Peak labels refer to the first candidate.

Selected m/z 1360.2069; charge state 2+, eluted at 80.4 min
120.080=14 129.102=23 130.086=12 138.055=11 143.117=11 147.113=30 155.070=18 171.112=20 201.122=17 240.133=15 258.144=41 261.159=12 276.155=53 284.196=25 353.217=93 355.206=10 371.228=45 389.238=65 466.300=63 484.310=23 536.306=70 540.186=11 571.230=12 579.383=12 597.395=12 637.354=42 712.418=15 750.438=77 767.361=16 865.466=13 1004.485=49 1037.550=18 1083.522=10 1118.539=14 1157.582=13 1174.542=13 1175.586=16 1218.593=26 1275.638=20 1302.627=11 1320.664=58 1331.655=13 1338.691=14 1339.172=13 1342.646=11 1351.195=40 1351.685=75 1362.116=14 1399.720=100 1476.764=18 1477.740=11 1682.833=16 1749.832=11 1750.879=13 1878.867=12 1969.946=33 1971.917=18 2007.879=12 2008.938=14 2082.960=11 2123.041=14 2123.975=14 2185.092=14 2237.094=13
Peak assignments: 1399.720 -> b12, 353.217 -> b4-H2O, 750.438 -> y6, 1351.685 -> p-NH3^2+, 536.306 -> y4, 389.238 -> y3, 466.300 -> b5-H2O, 1320.664 -> y12, 276.155 -> y2, 1004.485 -> y17^2+, 371.228 -> b4, 637.354 -> y5, 258.144 -> y2-H2O, 1351.195 -> p-H2O^2+, 1969.946 -> b18, 147.113 -> y1, 1218.593 -> y21^2+, 284.196 -> b3, 484.310 -> b5, 129.102 -> y1-H2O, 171.112 -> b2, 1037.550 -> y9, 1476.764 -> y13, 201.122 -> int(IS), 1682.833 -> b15, 712.418 -> b7, 120.080 -> imm. F, 1118.539 -> y19^2+, 865.466 -> y7, 130.086 -> y1-NH3, 579.383 -> b6-H2O, 571.230 -> int(PGEATD), 261.159 -> int(FL), 597.395 -> b6, 143.117 -> a2
Putative peptide: GIISILDEEC[Carbamidomethyl]LRPGEATDLTFLEK
Estimated probability: 90%
Modified residues: carbamidomethylation on C10; Elemental formula: C119H195N29O41S; Precursor error: +7.6 ppm; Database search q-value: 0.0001; From protein: Unconventional myosin-Ic (MYO1C, O00159); Protein positions: 489-512

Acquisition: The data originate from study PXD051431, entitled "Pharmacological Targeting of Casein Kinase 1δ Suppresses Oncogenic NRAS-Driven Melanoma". The sample analysed here came from Homo sapiens. Conditions of this sample: material: cells; treatment: bait: FLAG-S-USP46; extract: tandem affinity purification (anti-FLAG then S-protein). Protein digestion was performed with trypsin. MS/MS on Q Exactive, fragmentation by HCD.